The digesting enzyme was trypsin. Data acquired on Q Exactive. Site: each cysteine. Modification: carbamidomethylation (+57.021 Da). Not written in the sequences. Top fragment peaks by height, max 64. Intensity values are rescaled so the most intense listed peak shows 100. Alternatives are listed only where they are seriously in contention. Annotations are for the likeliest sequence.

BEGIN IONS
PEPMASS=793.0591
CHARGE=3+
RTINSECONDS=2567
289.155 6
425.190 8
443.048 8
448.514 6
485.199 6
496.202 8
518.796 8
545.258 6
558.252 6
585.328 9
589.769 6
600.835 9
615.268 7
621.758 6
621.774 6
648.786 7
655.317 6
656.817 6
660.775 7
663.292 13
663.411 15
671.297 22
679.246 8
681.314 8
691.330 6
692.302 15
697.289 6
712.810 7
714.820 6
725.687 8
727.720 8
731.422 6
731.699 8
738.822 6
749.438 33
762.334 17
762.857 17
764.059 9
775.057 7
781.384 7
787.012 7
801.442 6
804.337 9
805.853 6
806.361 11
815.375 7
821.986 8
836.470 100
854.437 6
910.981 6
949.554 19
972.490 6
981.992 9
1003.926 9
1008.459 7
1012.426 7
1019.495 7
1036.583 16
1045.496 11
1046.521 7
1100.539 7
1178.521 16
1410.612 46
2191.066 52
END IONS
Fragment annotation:
y7 749.438
y8 836.470
y9 949.554
y10 1036.583
y10++ 518.796
y19++ 1045.496
y20 2191.066
b5 545.258
b11 1178.521
b11++ 589.769
b12++ 671.297
b13++ 714.820
y7-H2O 731.422
y18-NH3++ 972.490
b13-H2O 1410.612
b14-H2O++ 762.334
b15-H2O++ 805.853
b15-NH3++ 806.361
Proposed peptide: SVTEQDSKDSTYSLSSTLTLSK
Estimated confidence: 0.90
Modifications: none
Elemental formula: C99H165N25O42
Mass error: +0.5 ppm
Explained intensity: 52%
Backbone bonds with an ion: 8 of 21
Precursor neutral mass: 2376.155 Da
Specificity: one end was not made by the enzyme
Order not fixed by the main ion series: S1-V2, E4-Q5, D6-T11, S16-K22